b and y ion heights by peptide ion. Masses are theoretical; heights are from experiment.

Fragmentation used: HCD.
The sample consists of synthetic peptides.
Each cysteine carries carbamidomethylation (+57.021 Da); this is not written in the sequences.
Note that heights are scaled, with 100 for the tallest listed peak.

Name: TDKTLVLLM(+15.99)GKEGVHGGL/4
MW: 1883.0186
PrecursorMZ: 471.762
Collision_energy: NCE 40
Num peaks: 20
132.102 100 y1
173.092 10 b3^2
189.123 10 y2
217.082 9 b2
246.145 7 y3
345.177 27 b3
383.204 63 y4
386.234 7 b7^2
427.230 6 y9^2
446.225 24 b4
500.748 22 y10^2
539.294 21 y6
557.290 23 y11^2
559.309 30 b5
658.377 14 b6
673.373 8 b12^2
770.432 11 y15^2
796.431 7 y8
853.453 33 y9
1000.488 12 y10

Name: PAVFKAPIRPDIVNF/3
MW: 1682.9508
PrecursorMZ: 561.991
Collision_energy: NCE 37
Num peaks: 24
166.086 51 y1
169.097 94 b2
268.166 73 b3
272.168 1 b5^2
280.129 17 y2
307.687 5 b6^2
356.213 1 b7^2
415.234 19 b4
490.806 4 b9^2
543.329 10 b5
596.846 100 b11^2
614.366 13 b6
653.388 24 b12^2
702.922 7 b13^2
711.419 1 b7
759.943 3 b14^2
824.503 1 b8
980.604 1 b9
1070.599 2 y9
1077.657 1 b10
1141.636 1 y10
1192.684 4 b11
1305.768 3 b12
1404.836 1 b13

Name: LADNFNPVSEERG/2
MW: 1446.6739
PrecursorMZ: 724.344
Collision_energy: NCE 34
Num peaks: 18
185.128 11 b2
232.140 6 y2
300.155 7 b3
361.183 15 y3
387.193 4 y7^2
414.198 5 b4
444.215 1 y8^2
490.226 5 y4
561.267 7 b5
577.258 21 y5
675.310 2 b6
676.326 7 y6
773.379 100 y7
887.422 41 y8
1034.490 14 y9
1148.533 8 y10
1263.560 10 y11
1334.597 3 y12

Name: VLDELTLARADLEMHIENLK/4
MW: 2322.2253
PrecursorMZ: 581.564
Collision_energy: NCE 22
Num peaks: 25
147.113 1 y1
213.160 14 b2
328.187 2 b3
377.216 1 y6^2
442.737 1 y7^2
457.229 1 b4
503.282 1 y4
513.936 1 y13^3
551.631 1 y14^3
563.800 1 y9^2
570.313 1 b5
585.314 4 y15^3
616.366 1 y5
623.008 4 y16^3
656.832 1 y11^2
666.023 6 y17^3
704.365 100 y18^3
720.391 1 b13^2
726.381 1 b19^3
742.060 20 y19^3
753.425 1 y6
770.401 1 y13^2
826.943 1 y14^2
877.467 1 y15^2
934.009 1 y16^2

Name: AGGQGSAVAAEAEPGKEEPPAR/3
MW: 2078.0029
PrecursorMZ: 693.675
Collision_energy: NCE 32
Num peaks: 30
129.066 21 b2
175.119 11 y1
186.087 40 b3
314.146 9 b4
343.209 9 y3
440.262 58 y4
442.235 6 y8^2
458.199 7 b6
490.762 53 y9^2
555.283 4 y10^2
569.304 12 y5
590.801 6 y11^2
655.323 9 y12^2
690.841 38 y13^2
691.339 28 b16^2
698.347 17 y6
699.342 7 b9
726.360 79 y14^2
775.894 30 y15^2
811.413 40 y16^2
820.382 6 b18^2
826.442 6 y7
854.929 23 y17^2
883.439 69 y18^2
980.516 100 y9
1109.559 12 y10
1180.596 21 y11
1309.638 14 y12
1380.675 9 y13
1451.713 8 y14

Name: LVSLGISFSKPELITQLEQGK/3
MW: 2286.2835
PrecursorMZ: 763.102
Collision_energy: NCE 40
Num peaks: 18
147.113 33 y1
204.134 49 y2
213.160 100 b2
300.192 40 b3
332.193 37 y3
461.235 32 y4
470.297 7 b5
574.320 35 y5
628.348 5 y11^2
692.396 5 y12^2
702.378 13 y6
803.426 39 y7
809.446 6 y14^2
916.510 16 y8
1029.594 8 y9
1158.636 5 y10
1255.689 44 y11
1470.816 5 y13

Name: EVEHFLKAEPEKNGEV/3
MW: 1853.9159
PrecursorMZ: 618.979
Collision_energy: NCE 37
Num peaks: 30
118.086 43 y1
229.118 55 b2
247.129 3 y2
304.150 2 y3
358.161 3 b3
378.190 4 b6^2
386.695 49 y7^2
418.193 4 y4
477.756 10 b8^2
495.220 45 b4
542.277 7 b9^2
546.288 44 y5
550.783 4 y10^2
590.803 2 b10^2
607.325 2 y11^2
642.288 50 b5
675.331 16 y6
680.859 3 y12^2
749.388 3 y13^2
755.372 60 b6
772.384 100 y7
804.904 3 b14^2
813.910 4 y14^2
901.426 4 y8
954.504 6 b8
972.463 7 y9
1083.547 9 b9
1100.558 6 y10
1213.642 3 y11
1360.711 2 y12

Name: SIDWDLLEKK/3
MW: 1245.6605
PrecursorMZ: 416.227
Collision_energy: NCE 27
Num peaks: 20
138.108 1 y2^2
147.113 10 y1
201.123 25 b2
259.171 2 y4^2
275.208 26 y2
315.713 4 y5^2
316.150 4 b3
373.226 3 y6^2
404.250 14 y3
466.266 28 y7^2
502.230 2 b4
517.334 26 y4
523.779 100 y8^2
580.322 6 y9^2
617.257 3 b5
630.419 25 y5
730.341 1 b6
745.445 73 y6
931.525 4 y7
1046.552 2 y8

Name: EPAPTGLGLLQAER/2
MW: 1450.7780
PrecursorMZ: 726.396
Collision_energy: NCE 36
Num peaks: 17
175.119 27 y1
227.103 9 b2
298.140 2 b3
304.162 2 y2
375.199 16 y3
503.257 18 y4
529.304 1 y10^2
577.830 10 y11^2
613.349 1 y12^2
616.341 25 y5
729.425 14 y6
786.447 100 y7
899.531 24 y8
956.552 73 y9
1057.600 44 y10
1154.653 61 y11
1225.690 17 y12

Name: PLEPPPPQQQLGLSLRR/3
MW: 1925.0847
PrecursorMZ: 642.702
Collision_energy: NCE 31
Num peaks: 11
175.119 7 y1
211.144 30 b2
340.187 25 b3
437.239 2 b4
648.381 4 y11^2
696.907 21 y12^2
745.434 29 y13^2
793.960 100 y14^2
856.456 1 b8
858.481 20 y15^2
915.023 7 y16^2

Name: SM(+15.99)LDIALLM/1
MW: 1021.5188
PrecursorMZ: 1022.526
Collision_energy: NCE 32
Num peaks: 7
235.075 64 b2
263.142 3 y2
348.159 30 b3
463.186 100 b4
576.270 27 b5
647.307 50 b6
760.391 24 b7

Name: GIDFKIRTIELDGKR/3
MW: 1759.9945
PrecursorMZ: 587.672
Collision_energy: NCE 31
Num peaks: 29
171.113 20 b2
175.119 24 y1
180.621 1 y3^2
238.135 1 y4^2
286.140 23 b3
294.677 2 y5^2
360.235 25 y3
415.748 4 b7^2
433.208 2 b4
466.264 4 y8^2
466.272 4 b8^2
475.262 7 y4
522.814 4 b9^2
544.315 12 y9^2
588.346 96 y5
600.857 38 y10^2
643.877 1 b11^2
664.904 40 y11^2
674.387 2 b6
717.389 10 y6
738.438 38 y12^2
793.949 2 b14^2
795.952 100 y13^2
830.473 3 y7
830.488 3 b7
931.521 3 y8
931.536 3 b8
1044.620 1 b9
1173.663 1 b10